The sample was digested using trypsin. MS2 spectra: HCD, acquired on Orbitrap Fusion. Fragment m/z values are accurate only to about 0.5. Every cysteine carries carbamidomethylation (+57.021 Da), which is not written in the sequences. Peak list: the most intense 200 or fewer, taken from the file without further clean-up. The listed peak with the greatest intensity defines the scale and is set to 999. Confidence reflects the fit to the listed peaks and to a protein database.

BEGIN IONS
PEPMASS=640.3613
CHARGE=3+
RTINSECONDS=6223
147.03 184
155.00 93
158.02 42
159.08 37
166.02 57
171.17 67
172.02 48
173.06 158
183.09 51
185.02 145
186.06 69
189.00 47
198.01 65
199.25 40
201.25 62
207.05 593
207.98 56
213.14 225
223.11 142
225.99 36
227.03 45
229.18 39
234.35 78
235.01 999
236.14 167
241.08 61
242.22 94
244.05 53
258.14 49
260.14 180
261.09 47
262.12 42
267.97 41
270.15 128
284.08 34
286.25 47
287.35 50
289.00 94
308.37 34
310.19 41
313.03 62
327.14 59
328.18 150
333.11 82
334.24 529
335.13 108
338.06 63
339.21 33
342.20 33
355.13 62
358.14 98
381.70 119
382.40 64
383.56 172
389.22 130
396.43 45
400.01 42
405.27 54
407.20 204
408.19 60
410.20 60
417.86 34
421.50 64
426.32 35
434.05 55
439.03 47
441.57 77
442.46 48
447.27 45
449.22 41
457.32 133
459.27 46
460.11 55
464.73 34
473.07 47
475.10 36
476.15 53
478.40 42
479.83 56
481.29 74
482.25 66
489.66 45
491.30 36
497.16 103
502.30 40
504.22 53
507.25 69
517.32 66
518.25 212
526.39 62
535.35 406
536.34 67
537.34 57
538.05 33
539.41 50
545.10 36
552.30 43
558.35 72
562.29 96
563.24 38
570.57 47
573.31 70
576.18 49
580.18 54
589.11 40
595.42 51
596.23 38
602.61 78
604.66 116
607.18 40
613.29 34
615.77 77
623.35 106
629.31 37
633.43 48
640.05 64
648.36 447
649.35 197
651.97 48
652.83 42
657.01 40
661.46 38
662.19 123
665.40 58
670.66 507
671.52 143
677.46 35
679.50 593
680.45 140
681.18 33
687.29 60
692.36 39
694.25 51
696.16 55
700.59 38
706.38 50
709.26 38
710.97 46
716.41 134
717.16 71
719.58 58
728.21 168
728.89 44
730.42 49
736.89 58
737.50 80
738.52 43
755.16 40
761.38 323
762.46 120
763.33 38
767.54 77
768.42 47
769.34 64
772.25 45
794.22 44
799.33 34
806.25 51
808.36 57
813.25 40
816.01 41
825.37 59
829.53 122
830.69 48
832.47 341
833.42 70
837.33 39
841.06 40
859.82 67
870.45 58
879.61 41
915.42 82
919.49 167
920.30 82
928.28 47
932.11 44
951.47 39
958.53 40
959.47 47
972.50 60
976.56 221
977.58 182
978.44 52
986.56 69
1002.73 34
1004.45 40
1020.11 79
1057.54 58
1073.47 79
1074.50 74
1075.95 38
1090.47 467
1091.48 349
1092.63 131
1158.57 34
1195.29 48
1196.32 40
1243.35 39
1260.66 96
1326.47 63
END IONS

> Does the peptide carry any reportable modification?
No, none to report.

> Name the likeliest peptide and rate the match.
AYVIDPGLNGSALIQFLK (prob. 0.99)

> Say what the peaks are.
b2 at 235.01; a2 at 207.05; y13++ at 679.50; b3 at 334.24; y10 at 1090.47; y5 at 648.36; y4 at 535.35; y10 iso1 at 1091.48; y7 at 832.47; y6 at 761.38; y9 at 976.56; y4-NH3 at 518.25; y3 at 407.20; y5 iso1 at 649.35; y1 at 147.03; y2 at 260.14; y8 at 919.49; b7 at 716.41; y3-H2O at 389.22; b8 at 829.53; y6 iso1 at 762.46; b5 at 562.29; y12 at 1260.66; y2-H2O at 242.22; y17-H2O++ or a9 at 915.42; y8 iso1 at 920.30; y7 iso1 at 833.42; y4 iso1 at 536.34; y3 iso1 at 408.19; b8 iso1 at 830.69; b4 at 447.27; b5 iso1 at 563.24; b12 at 1158.57

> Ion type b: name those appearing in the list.
b2, b3, b4, b5, b7, b8 and b12.

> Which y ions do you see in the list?
y1, y2, y3, y4, y5, y6, y7, y8, y9, y10, y12 and y13.

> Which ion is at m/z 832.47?
The signal at m/z 832.47 is annotated y7: the last 7 residues (ALIQFLK), charge 1+.

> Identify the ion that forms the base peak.
At m/z 235.01: b2, corresponding to the first 2 residues (AY), charge 1+.